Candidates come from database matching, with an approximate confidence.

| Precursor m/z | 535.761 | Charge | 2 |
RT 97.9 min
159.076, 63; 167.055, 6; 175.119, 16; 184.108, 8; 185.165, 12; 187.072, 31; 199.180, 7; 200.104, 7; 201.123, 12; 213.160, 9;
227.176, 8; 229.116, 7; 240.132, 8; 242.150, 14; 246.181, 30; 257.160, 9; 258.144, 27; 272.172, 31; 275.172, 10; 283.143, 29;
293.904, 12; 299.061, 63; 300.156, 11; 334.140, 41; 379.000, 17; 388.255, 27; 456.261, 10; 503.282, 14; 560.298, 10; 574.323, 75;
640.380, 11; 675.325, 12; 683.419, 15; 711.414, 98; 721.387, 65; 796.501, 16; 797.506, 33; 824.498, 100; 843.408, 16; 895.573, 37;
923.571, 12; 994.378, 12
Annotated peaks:
159.076  a(2)
187.072  b(2)
257.160  y(2)-H2O
258.144  y(2)-NH3
275.172  y(2)
300.156  internal ADL
334.140  internal FAD
388.255  y(3)
503.282  y(4)
574.323  y(5)
721.387  y(6)
Peptide call: DAYFADLQK (99%)
Theoretical neutral mass: 1069.5080 Da
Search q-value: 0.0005
Protein: Lysine--tRNA ligase (lysS, Q9HXU0)
Species: Pseudomonas aeruginosa
Apparently also in the isolation window: IRDAIAALVK, charge 2, m/z 535.34; its peaks: y(2) 246.181, b(6) 640.380, b(7) 711.414, b(8) 824.498, b(9) 923.571

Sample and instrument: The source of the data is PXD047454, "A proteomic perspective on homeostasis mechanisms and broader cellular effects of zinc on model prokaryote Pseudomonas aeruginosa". The sample material stems from Pseudomonas aeruginosa PAO1. Conditions of this sample: material: cells; medium: M9 minimal medium; time: 16 h (mid-log phase). enzyme=trypsin. Mass spectrometer used: Q Exactive.